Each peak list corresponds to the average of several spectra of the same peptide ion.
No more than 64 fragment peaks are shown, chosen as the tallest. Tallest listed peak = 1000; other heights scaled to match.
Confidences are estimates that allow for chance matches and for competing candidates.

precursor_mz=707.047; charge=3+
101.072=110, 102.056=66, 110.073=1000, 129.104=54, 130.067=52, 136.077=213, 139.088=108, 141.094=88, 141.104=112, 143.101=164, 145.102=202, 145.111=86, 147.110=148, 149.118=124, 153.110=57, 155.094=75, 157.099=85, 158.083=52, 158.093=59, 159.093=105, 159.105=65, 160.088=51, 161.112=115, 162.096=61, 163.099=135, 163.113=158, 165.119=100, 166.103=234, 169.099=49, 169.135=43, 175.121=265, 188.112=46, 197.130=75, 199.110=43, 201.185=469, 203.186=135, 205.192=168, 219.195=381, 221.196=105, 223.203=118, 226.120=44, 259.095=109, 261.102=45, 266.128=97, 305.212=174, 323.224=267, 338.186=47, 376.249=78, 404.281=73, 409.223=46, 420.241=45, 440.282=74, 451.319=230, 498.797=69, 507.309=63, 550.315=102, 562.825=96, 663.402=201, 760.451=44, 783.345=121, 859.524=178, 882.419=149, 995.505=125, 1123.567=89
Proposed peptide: (+304.21)-SGTLPVHQIVGMGEAYR (99%)
PTMs: an iTRAQ 8-plex tag on the N-terminus; Chemical formula: C86[13C]7H151N26[15N]O27S; Calculated monoisotopic mass: 2118.1199 Da; Matched intensity: 38%; Cleavages seen: 11 of 16; Source protein: Cysteine desulfurase IscS (iscS, P0A6B7); Position in protein: 241-257; Order taken from the database: S1-T3, G11-E14
Matched peaks: 110.073 imm. H, 175.121 y1, 136.077 imm. Y, 663.402 b4, 859.524 b6, 305.212 tag ion, 882.419 y8, 995.505 y9, 783.345 y7, 101.072 imm. Q, 550.315 b3, 562.825 b8++, 1123.567 y10, 498.797 b7++, 102.056 imm. E, 158.093 y1-NH3, 338.186 y2, 409.223 y3, 760.451 b5

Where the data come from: Sample source (organism): Escherichia coli. The experiment used HCD for fragmentation.